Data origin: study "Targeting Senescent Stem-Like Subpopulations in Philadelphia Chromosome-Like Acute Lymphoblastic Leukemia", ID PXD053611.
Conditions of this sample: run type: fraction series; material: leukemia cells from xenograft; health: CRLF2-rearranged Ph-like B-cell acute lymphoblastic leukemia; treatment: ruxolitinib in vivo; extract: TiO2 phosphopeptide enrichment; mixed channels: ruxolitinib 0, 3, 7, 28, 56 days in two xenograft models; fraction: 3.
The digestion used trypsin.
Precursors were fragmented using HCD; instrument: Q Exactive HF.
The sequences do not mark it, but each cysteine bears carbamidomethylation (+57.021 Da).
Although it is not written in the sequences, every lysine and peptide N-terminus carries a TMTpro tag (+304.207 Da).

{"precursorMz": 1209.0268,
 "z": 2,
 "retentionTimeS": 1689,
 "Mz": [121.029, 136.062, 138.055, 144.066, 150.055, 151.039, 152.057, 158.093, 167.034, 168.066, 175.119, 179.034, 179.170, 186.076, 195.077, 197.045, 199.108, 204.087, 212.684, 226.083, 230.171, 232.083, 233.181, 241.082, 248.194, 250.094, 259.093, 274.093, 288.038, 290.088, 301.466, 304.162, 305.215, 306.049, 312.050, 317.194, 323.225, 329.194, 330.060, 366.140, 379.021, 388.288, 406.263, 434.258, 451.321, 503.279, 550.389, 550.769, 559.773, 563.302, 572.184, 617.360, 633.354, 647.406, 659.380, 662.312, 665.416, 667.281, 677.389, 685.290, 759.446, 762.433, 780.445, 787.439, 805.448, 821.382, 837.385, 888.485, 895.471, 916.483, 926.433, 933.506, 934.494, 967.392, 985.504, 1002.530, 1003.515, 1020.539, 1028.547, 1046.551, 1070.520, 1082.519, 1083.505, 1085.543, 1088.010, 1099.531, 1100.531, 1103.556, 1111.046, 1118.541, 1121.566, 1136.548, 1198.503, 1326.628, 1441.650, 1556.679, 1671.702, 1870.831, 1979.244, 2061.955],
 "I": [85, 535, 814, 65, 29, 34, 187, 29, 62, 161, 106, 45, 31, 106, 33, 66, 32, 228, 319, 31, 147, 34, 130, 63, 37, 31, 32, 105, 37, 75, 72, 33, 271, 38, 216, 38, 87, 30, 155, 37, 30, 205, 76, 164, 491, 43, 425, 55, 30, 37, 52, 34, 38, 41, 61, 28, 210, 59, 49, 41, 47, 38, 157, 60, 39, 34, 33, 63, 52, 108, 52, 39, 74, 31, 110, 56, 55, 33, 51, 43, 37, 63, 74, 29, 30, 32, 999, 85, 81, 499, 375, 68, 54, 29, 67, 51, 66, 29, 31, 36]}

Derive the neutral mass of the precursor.
2416.039 Da, which is the difference m/z − 1.00728 multiplied by 2.

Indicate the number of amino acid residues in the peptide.
Residue count: 14.

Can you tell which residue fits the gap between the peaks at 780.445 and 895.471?
The spacing of 115.026 matches aspartate (D), whose residue mass is 115.027.

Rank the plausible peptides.
ES(ph)RQES(ph)DPEDDDVK (confidence 0.99)

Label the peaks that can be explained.
intact tag at 305.215 | a(1) at 406.263 | b(1) at 434.258 | y(1) at 451.321 | b(2)-H3PO4 at 503.279 | y(2) at 550.389 | int(PEDDD) at 572.184 | y(3)-H2O at 647.406 | b(3)-H3PO4 at 659.380 | y(3) at 665.416 | y(4)-H2O at 762.433 | y(4) at 780.445 | b(4)-H3PO4 at 787.439 | y(5) at 895.471 | b(5)-H3PO4 at 916.483 | y(7)-H2O at 1103.556 | y(7) at 1121.566 | b(7)-H3PO4 at 1198.503

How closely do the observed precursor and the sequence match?
That is an error of +2.5 ppm, since the calculated m/z is 1209.0238.